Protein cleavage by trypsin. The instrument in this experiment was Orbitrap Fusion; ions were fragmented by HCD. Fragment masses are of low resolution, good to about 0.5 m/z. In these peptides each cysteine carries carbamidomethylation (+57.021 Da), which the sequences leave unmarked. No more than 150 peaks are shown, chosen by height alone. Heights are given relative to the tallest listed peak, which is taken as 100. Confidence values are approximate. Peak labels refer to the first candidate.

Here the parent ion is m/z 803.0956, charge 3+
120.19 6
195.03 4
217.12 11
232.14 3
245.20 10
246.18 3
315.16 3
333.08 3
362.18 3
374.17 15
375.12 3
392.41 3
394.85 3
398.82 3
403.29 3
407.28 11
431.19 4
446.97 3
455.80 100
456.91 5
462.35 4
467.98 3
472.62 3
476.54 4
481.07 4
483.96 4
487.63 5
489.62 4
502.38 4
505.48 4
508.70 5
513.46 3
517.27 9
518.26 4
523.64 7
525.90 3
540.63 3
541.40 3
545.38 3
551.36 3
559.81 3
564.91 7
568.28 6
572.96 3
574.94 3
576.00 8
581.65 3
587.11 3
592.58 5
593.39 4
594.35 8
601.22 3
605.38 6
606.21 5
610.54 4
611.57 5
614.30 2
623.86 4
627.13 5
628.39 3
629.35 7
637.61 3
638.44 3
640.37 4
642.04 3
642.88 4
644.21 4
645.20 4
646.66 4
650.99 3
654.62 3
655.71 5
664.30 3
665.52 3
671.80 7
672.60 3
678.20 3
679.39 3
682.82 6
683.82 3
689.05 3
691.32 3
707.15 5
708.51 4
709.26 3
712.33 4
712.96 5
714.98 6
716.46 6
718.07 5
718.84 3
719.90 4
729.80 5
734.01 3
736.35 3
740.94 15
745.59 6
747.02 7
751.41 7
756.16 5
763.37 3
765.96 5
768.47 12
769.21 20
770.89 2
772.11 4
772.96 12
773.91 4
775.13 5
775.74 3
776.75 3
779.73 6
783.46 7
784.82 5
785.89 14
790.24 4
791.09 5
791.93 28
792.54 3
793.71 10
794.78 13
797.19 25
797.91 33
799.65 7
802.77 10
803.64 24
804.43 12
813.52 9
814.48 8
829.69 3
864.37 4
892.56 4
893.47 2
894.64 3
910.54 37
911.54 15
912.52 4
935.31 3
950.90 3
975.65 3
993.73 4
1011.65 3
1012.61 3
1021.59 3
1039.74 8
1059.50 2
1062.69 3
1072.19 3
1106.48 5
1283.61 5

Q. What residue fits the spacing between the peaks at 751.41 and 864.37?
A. The match is leucine or isoleucine (L/I): gap 112.96, residue mass 113.08.

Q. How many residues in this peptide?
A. It contains 23 residues.

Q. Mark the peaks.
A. y9 2+ = 455.80; y9 = 910.54; b15 2+ = 797.91; precursor-H2O 3+ = 797.19; a5 = 374.17; y9 M+1 = 911.54; y8 2+ = 407.28; y8 = 813.52; y5 = 517.27; b8 = 751.41; y7 = 716.46; immonium F = 120.19; y12 = 1283.61; b9 = 864.37; y5 M+1 = 518.26; y2 = 232.14; b10 = 1011.65

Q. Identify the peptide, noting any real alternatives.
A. VGTGSTFTLFLPFEPPAQALTGR [0.99]

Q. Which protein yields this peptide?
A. histidine kinase (KEC54_09565, A0AAX3WLS2), residues 1467 to 1489; it is shared, with other genes numbering 1.

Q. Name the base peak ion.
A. At m/z 455.80 the ion is y9 2+, which denotes the last 9 residues (PPAQALTGR), charge 2+.